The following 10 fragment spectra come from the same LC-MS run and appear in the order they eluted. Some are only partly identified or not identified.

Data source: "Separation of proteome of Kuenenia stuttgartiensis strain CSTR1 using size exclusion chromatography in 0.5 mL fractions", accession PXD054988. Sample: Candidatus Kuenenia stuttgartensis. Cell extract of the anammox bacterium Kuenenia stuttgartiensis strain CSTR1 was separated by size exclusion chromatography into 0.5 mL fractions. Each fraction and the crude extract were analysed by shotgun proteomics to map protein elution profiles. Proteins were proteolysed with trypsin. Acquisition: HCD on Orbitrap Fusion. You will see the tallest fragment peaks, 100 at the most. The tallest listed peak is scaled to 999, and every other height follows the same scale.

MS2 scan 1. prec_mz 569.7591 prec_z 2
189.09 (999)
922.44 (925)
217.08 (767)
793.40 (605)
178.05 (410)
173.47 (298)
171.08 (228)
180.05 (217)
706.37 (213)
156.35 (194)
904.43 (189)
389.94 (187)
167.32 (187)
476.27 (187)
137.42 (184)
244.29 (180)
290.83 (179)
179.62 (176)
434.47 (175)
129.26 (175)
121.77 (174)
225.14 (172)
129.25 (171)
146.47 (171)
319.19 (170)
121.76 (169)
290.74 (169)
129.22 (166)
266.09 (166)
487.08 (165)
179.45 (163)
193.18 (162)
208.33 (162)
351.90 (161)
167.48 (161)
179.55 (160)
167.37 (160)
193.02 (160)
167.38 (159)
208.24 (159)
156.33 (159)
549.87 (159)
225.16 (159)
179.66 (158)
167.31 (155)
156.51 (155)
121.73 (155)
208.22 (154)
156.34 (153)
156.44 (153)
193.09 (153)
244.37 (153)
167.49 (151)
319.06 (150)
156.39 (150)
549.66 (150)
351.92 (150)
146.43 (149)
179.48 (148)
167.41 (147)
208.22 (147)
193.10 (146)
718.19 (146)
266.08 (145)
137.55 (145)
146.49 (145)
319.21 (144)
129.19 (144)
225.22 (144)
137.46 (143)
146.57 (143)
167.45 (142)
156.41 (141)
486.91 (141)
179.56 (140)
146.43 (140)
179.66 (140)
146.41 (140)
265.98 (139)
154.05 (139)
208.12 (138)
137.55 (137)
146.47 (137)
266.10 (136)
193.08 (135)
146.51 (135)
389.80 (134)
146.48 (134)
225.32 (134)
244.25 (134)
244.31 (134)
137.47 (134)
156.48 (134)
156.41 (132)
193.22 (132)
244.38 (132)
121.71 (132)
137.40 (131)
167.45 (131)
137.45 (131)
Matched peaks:
m/z 476.27: y4
m/z 706.37: y6
m/z 793.40: y7
m/z 922.44: y8
m/z 217.08: b2
m/z 904.43: y8-H2O
m/z 189.09: a2
Ranking:
  SEESTETVEK: 70%
  something unlisted: 30%

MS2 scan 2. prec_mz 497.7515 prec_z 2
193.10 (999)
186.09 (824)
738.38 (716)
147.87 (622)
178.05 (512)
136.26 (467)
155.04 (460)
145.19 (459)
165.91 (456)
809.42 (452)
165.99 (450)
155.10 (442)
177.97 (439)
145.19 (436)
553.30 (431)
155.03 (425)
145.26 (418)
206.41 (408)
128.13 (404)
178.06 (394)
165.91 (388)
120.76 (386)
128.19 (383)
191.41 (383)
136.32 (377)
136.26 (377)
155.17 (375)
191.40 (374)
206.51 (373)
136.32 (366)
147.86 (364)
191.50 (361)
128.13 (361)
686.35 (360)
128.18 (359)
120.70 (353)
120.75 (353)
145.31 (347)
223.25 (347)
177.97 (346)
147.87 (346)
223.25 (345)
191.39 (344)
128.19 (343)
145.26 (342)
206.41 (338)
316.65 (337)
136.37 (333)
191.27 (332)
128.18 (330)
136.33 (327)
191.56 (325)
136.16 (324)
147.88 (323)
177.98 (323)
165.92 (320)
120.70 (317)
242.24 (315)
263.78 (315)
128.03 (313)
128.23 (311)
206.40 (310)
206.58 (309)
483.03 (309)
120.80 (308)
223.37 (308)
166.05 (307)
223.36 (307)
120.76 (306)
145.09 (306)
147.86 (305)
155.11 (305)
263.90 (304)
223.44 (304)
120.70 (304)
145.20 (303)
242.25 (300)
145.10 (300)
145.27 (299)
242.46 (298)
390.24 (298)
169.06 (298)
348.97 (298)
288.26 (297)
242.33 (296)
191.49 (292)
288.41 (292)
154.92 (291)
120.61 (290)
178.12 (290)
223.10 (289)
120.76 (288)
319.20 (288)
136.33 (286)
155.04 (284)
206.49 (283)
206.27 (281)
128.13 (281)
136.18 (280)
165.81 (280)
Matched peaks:
m/z 319.20: y3
m/z 390.24: y4
m/z 553.30: y5
m/z 738.38: y7
m/z 809.42: y8
m/z 186.09: b2
m/z 169.06: b2-NH3
Ranking:
  ANAGQYAATK: 80%
  something unlisted: 20%

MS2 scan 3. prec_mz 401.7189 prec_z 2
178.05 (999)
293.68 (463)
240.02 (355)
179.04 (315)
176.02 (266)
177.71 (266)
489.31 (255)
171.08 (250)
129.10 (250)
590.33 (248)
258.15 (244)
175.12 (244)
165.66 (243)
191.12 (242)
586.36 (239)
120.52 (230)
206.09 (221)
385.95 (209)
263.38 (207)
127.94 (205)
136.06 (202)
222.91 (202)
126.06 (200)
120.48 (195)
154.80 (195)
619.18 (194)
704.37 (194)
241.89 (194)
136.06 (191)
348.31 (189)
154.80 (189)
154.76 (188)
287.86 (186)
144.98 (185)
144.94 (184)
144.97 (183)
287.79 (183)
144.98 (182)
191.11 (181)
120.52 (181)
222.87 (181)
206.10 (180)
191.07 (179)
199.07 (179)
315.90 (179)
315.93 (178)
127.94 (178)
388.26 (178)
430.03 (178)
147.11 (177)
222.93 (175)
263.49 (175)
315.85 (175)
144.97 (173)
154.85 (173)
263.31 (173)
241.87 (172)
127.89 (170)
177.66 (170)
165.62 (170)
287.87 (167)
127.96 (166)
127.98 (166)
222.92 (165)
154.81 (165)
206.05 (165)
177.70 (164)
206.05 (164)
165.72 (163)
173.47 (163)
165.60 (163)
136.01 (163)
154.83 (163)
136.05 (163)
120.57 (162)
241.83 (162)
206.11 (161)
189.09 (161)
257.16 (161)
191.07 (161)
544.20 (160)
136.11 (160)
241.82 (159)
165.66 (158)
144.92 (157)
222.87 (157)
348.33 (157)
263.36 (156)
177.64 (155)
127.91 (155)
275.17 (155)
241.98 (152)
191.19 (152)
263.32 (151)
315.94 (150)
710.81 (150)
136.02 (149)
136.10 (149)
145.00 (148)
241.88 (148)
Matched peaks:
m/z 147.11: y1
m/z 275.17: y2
m/z 388.26: y3
m/z 489.31: y4
m/z 586.36: y5
m/z 293.68: y5(2+)
m/z 129.10: y1-H2O
m/z 257.16: y2-H2O
m/z 258.15: y2-NH3
m/z 199.07: b2-H2O
m/z 189.09: a2
Ranking:
  ESPTLQK: 75%
  something unlisted: 25%

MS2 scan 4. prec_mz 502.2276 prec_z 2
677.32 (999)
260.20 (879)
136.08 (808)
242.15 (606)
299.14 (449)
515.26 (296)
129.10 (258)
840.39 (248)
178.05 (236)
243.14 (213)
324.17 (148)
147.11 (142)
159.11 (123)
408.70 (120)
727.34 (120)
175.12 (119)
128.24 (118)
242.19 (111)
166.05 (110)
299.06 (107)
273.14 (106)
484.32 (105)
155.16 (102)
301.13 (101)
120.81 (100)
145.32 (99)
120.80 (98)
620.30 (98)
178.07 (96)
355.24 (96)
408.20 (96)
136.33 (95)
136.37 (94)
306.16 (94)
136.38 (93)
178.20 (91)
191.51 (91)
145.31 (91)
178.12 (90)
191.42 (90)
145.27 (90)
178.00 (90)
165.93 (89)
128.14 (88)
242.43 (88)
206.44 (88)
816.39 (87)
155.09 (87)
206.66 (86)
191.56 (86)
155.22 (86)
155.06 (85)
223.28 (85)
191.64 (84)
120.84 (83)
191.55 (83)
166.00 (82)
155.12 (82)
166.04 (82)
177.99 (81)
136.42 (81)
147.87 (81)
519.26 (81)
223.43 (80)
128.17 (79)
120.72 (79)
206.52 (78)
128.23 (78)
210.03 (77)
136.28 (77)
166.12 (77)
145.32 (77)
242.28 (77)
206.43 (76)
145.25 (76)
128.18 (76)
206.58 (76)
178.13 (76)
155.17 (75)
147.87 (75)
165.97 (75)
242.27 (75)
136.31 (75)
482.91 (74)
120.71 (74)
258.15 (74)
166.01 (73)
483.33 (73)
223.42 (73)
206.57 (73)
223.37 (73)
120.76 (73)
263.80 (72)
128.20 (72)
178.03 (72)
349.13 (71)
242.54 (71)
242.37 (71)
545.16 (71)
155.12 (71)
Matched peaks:
m/z 175.12: y1
m/z 519.26: y4
m/z 620.30: y5
m/z 677.32: y6
m/z 840.39: y7
m/z 299.14: a2
m/z 136.08: imm Y
Ranking:
  YYGTENTR: 85%
  something unlisted: 15%

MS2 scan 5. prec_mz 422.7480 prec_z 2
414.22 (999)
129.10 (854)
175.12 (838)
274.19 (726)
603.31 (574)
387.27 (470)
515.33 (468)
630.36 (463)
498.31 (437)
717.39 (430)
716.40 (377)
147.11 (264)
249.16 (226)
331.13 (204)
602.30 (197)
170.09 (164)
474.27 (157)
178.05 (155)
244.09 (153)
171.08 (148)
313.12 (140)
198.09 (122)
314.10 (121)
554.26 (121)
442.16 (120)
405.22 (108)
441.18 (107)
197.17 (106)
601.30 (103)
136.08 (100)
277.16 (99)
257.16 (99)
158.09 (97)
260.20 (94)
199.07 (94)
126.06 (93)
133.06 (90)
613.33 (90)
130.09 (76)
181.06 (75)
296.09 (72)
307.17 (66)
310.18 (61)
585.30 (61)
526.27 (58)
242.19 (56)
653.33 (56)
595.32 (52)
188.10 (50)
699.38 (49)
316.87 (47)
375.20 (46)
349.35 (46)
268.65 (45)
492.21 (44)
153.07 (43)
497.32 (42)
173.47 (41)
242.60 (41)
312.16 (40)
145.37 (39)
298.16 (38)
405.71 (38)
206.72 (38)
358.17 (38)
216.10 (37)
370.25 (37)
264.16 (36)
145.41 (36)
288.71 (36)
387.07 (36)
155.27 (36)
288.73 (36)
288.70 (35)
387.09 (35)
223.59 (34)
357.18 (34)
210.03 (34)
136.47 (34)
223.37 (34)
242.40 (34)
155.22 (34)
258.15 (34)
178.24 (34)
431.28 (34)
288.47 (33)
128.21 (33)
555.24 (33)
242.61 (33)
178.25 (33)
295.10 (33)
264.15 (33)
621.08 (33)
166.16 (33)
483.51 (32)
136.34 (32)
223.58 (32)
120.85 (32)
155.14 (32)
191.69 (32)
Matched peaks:
m/z 175.12: y1
m/z 375.20: y3
m/z 474.27: y4
m/z 603.31: y5
m/z 716.40: y6
m/z 242.19: b2
m/z 158.09: y1-NH3
m/z 358.17: y3-NH3
m/z 585.30: y5-H2O
Ranking:
  KIEVAER: 75%
  something unlisted: 25%
Probable second peptide in the scan: QSDQLVR, 2+, precursor 423.23. Ions: b2 216.10, y2 274.19, b3 331.13, y3 387.27, y4 515.33, y5 630.36, y6 717.39

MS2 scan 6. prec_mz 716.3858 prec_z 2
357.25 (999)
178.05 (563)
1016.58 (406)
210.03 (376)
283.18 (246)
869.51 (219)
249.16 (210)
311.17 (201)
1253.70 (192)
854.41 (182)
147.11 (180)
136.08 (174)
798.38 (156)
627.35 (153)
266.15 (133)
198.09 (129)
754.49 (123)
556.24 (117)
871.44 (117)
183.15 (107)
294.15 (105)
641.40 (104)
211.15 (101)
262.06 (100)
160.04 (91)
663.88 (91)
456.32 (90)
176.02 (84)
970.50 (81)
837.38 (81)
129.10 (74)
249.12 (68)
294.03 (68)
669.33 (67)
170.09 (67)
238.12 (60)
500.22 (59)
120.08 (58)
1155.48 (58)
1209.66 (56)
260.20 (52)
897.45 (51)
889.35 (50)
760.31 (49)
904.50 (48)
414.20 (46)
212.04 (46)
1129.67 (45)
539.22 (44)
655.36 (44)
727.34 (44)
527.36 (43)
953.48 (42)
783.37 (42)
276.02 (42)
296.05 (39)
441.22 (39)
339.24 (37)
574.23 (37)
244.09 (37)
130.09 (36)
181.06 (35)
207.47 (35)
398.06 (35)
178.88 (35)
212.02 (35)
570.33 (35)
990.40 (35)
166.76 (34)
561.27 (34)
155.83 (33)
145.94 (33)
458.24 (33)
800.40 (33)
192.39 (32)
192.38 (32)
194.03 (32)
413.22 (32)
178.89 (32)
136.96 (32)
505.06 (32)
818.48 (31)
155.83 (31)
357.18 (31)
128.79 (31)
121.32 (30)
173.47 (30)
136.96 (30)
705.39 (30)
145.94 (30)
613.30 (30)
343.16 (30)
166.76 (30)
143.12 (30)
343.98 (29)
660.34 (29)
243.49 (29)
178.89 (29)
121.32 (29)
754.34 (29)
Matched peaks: no ion series assigned
Ranking: no confident match

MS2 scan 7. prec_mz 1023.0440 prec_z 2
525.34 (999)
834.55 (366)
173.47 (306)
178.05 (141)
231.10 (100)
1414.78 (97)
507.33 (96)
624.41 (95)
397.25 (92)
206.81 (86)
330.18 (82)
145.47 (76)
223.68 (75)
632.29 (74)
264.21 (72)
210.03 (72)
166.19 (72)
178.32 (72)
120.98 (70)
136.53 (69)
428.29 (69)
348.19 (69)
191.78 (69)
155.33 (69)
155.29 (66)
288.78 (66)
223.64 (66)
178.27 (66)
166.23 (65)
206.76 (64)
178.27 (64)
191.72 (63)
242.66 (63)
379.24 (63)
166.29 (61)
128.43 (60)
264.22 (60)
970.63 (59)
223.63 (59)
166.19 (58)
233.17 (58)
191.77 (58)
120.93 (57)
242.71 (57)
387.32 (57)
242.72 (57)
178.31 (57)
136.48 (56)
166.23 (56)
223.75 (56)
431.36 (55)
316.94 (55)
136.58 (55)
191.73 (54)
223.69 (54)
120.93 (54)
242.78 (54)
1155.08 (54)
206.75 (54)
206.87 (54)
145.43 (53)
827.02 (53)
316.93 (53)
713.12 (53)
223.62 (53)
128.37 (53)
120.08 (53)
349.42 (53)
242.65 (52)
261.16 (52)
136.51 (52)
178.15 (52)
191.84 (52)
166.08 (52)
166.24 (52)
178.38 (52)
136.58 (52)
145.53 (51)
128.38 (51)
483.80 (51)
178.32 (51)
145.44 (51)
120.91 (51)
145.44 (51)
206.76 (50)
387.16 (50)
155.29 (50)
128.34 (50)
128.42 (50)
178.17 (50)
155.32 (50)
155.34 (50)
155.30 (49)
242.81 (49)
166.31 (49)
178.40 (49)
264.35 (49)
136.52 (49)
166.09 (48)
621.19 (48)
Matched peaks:
m/z 428.29: y4
m/z 525.34: y5
m/z 624.41: y6
m/z 834.55: y8
m/z 261.16: b2
m/z 348.19: b3
m/z 330.18: b3-H2O
m/z 233.17: a2
m/z 379.24: internal-PPLA
m/z 120.08: imm F
Ranking:
  FLSLC[+57.0215]SEC[+57.0215]TIPIVPPLAK: 90%

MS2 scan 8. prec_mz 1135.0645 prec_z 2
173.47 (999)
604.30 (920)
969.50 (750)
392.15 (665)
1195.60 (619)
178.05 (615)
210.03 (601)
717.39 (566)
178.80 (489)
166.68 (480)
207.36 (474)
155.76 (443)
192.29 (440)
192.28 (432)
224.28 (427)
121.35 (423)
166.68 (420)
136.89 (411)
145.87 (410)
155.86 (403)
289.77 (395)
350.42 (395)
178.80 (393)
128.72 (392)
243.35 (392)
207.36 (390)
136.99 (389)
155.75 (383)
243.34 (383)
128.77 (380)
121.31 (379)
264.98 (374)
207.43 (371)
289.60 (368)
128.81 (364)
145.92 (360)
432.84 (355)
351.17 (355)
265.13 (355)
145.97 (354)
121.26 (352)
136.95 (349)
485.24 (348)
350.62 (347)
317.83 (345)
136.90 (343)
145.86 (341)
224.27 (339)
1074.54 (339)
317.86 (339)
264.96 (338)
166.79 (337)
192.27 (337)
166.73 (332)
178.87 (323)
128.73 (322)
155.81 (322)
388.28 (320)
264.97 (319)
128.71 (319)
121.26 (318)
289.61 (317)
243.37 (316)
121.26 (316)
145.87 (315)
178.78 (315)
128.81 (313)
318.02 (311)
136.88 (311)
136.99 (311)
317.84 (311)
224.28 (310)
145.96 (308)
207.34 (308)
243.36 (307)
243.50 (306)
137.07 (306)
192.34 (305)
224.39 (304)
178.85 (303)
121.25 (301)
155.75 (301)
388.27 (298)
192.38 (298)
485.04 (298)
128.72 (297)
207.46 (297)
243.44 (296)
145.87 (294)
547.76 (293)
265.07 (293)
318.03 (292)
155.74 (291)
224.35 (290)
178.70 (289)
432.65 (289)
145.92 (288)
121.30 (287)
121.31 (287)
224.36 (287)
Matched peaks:
m/z 969.50: y10
m/z 1195.60: y12
m/z 604.30: b5
m/z 717.39: b6
m/z 1074.54: b9
m/z 485.24: y5-H2O
Ranking:
  LVFEDIVEEPEPALANAENGI: 60%
  something unlisted: 40%

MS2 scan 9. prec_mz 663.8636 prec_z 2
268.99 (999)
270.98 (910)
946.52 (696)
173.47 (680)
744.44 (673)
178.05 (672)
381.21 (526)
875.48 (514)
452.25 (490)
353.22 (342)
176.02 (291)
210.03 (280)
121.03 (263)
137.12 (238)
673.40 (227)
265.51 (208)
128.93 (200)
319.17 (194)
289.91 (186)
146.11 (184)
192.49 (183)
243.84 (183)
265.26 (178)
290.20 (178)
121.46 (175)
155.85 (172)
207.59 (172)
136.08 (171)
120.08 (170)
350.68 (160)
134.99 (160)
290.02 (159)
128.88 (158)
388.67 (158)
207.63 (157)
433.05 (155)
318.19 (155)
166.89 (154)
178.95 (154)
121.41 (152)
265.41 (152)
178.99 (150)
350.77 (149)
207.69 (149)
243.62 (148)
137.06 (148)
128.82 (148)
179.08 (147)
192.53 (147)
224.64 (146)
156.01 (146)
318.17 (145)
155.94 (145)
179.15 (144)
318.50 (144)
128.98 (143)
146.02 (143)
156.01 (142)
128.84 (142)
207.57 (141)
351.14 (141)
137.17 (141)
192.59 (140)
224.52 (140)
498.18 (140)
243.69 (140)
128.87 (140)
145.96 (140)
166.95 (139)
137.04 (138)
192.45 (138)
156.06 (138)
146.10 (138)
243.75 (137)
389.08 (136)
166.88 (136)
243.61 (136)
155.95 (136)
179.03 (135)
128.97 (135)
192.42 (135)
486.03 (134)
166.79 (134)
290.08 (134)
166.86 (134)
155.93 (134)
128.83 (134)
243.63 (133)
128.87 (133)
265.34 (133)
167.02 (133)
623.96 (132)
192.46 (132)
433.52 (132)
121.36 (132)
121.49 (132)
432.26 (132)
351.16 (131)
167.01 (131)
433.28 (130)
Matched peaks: no ion series assigned
Ranking: unassigned

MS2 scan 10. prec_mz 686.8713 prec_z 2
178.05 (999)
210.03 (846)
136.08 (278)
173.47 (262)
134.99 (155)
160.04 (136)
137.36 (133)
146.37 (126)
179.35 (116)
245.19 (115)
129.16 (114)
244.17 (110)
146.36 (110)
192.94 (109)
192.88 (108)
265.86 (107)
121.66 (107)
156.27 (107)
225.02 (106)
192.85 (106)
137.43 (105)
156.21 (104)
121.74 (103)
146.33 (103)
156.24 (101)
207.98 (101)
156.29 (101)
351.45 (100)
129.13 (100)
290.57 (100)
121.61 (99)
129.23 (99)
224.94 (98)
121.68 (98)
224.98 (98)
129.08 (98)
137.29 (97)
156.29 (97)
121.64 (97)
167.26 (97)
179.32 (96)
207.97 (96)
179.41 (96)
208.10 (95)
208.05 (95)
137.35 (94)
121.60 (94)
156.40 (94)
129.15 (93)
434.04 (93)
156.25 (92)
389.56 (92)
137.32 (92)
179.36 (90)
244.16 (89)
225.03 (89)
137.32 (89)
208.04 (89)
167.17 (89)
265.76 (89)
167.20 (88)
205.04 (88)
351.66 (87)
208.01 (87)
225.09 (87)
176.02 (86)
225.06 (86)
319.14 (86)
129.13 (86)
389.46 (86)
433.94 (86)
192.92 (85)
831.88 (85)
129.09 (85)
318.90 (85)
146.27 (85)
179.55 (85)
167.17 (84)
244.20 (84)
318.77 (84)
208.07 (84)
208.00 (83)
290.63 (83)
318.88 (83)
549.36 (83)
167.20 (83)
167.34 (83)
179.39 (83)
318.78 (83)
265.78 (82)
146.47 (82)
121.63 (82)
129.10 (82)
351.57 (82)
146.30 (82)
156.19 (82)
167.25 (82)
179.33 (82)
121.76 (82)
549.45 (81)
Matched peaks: no ion series assigned
Ranking: unknown